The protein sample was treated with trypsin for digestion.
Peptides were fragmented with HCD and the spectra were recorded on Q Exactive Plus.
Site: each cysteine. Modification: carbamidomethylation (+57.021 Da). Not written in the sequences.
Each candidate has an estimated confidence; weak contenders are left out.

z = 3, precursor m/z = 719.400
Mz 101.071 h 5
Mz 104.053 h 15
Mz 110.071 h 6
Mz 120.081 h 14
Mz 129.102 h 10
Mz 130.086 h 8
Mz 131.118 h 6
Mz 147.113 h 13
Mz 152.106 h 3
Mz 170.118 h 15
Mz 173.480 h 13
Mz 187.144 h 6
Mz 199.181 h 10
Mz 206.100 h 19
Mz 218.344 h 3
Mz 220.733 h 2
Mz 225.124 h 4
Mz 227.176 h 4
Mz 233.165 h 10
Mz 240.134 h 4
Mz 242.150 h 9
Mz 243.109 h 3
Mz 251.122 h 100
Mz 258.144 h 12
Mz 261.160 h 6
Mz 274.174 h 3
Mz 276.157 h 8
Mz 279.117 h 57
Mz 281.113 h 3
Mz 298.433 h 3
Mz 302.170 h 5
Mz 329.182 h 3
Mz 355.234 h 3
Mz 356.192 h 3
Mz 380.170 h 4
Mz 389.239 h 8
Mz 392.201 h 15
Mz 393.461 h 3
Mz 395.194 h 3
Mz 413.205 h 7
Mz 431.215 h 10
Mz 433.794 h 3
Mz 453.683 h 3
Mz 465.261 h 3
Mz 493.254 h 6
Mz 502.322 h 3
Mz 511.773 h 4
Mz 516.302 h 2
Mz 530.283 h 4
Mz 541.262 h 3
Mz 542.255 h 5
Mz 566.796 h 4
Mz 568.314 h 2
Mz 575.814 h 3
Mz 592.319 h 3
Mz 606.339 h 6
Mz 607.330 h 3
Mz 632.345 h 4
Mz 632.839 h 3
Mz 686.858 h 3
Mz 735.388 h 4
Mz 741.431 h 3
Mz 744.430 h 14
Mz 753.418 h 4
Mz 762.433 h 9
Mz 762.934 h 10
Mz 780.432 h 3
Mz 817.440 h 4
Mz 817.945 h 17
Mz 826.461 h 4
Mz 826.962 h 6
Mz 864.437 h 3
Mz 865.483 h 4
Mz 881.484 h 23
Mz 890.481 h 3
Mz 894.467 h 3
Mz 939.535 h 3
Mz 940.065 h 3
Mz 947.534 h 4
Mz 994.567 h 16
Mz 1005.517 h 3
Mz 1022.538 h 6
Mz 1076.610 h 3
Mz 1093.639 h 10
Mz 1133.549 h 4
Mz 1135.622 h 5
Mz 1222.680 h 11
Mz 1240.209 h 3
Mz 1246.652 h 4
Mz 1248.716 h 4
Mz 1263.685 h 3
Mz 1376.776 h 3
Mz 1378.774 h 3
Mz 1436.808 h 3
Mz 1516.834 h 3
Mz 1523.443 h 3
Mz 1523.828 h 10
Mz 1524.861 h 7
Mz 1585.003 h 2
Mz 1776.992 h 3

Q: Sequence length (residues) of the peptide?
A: 17 amino acid residues.

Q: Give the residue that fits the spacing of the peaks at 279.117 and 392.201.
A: Spacing 113.084 -> leucine or isoleucine (L/I), residue mass 113.084.

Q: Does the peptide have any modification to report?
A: Yes. Reportable: hydroxyisobutyrylation on K7.

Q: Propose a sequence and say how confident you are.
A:
1) MFILQSK(hib)EVIHNQLLEK: 0.90

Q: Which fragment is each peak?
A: 251.122 is a2, 279.117 is b2, 881.484 is y7, 817.945 is y13-17^2, 994.567 is y8, 392.201 is b3, 104.053 is Imm-M, 120.081 is Imm-F, 744.430 is y6, 147.113 is y1, 258.144 is y2-18, 1222.680 is y10, 1093.639 is y9, 1523.828 is y12, 199.181 is int. IL-28, 233.165 is int. FI-28, 129.102 is y1-18, 762.934 is y12^2+i, 431.215 is int. SK(hib)E, 242.150 is int. LQ, 762.433 is y12^2, 130.086 is y1-17, 276.157 is y2, 389.239 is y3, 413.205 is int. SK(hib)E-18, 493.254 is int. IHNQ, 826.962 is y13^2+i, 261.160 is int. FI, 110.071 is Imm-H, 302.170 is int. SK(hib), 101.071 is Imm-Q, 817.440 is y13-18^2, 380.170 is int. HNQ, 753.418 is y12-18^2, 227.176 is int. IL, 530.283 is int. SK(hib)EV, 826.461 is y13^2, 1076.610 is y9-17, 1436.808 is y11, 243.109 is int. NQ, 939.535 is y15^2, 355.234 is int. ILQ, 502.322 is y4, 329.182 is int. LQS, 356.192 is int. NQL

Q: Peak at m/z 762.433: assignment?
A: At m/z 762.433 the ion is y12^2, which denotes the last 12 residues (SKEVIHNQLLEK), charge 2+.

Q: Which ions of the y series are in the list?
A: y1, y2, y3, y4, y6, y7, y8, y9, y10, y11, y12, y13 and y15.